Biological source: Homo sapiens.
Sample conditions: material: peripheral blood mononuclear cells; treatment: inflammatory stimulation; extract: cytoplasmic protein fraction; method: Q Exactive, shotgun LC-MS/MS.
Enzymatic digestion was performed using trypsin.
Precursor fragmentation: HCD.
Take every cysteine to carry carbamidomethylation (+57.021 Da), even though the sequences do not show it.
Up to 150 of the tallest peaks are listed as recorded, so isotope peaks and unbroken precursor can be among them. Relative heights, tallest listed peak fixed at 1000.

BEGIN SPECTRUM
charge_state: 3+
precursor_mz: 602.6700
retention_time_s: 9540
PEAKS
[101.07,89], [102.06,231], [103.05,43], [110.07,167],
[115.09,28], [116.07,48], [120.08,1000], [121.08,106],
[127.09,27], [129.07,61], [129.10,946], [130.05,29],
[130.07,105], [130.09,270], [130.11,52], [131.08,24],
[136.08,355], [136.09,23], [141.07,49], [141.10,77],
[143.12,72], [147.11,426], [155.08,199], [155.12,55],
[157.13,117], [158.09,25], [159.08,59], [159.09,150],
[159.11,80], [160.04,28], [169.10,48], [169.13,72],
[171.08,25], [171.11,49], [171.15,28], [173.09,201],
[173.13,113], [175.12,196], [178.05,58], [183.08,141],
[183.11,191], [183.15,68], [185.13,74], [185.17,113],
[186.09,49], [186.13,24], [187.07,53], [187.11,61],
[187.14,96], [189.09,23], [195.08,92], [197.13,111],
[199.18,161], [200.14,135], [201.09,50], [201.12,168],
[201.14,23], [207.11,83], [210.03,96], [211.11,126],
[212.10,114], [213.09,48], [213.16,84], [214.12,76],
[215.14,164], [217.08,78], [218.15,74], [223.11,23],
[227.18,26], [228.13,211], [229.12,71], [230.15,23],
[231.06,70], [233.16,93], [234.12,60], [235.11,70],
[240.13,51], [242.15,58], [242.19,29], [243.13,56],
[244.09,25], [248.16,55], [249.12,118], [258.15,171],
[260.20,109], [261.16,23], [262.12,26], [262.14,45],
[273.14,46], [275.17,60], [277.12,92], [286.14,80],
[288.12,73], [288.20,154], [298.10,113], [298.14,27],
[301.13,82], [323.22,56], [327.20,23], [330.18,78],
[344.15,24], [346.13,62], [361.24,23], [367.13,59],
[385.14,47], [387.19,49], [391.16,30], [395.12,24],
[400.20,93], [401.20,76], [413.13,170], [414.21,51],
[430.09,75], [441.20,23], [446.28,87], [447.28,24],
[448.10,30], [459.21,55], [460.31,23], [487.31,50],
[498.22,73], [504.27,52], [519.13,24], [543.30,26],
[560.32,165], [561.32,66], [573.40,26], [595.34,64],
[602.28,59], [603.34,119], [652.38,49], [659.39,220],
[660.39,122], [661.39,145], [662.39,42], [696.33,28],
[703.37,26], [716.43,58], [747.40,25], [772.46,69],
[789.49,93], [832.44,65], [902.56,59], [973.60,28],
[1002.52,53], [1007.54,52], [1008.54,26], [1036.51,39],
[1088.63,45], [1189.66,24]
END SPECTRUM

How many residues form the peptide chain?
Number of residues: 17.

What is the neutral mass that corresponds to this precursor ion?
In daltons, 1804.988, from (m/z − 1.00728) × 3.

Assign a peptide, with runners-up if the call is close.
{"LNFELTDALKTGITAAK": 0.99}

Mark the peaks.
120.08 [immonium F]; 129.10 [y1-18]; 147.11 [y1]; 130.09 [y1-17]; 102.06 [immonium E]; 228.13 [b2]; 201.12 [y2-17]; 661.39 [y7]; 200.14 [a2]; 211.11 [b2-17]; 121.08 [immonium F 13C]; 789.49 [y8]; 401.20 [int. LTDA]; 218.15 [y2]; 288.12 [int. TDA]; 772.46 [y8-17]; 595.34 [y12^2+]; 187.11 [y4-17^2+]; 1088.63 [y11]; 973.60 [y10]; 201.14 [a2 13C]

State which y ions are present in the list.
y1, y2, y7, y8, y10, y11 and y12.